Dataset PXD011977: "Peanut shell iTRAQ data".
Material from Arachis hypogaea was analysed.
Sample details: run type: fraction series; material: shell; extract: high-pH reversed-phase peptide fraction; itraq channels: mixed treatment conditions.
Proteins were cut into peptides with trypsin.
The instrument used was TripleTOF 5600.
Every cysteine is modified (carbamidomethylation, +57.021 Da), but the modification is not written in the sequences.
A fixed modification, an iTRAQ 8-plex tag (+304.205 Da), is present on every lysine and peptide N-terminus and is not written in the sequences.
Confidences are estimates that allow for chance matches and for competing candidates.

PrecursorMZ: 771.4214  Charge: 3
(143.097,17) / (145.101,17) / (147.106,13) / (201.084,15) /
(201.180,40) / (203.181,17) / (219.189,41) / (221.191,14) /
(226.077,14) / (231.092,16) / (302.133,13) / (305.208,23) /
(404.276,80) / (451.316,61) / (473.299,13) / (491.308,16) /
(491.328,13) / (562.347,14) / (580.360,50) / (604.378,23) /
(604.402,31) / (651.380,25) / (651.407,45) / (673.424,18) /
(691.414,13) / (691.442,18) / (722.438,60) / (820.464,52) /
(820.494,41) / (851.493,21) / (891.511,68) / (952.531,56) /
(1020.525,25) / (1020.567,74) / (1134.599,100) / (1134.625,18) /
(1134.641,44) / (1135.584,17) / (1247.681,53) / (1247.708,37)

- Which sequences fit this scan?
  VSLSEAENLITEAAEK
Estimated confidence: confident

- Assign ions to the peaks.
  y1 +K (451.316), y2 +E (580.360), y3 +A (651.407), y4 +A (722.438), y5 +E (851.493), y6 +T (952.531), b1 +V (404.276), b2 +S (491.308), b3 +L (604.402), b4 +S (691.442), b5 +E (820.464), b6 +A (891.511), b7 +E (1020.567), b8 +N (1134.599), b9 +L (1247.681), y2-H2O (562.347), b2-H2O (473.299), b4-H2O (673.424)

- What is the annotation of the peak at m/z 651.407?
  mz=651.407; ion=y3; description=the last 3 residues (AEK), charge 1+

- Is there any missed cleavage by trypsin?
  No missed sites.

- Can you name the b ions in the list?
  b1, b2, b3, b4, b5, b6, b7, b8 and b9.

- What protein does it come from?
  2-hydroxyacyl-CoA lyase (Ahy_B05g074426, A0A444YYV3), residues 170 to 185 (not unique: other genes encoding it, 1).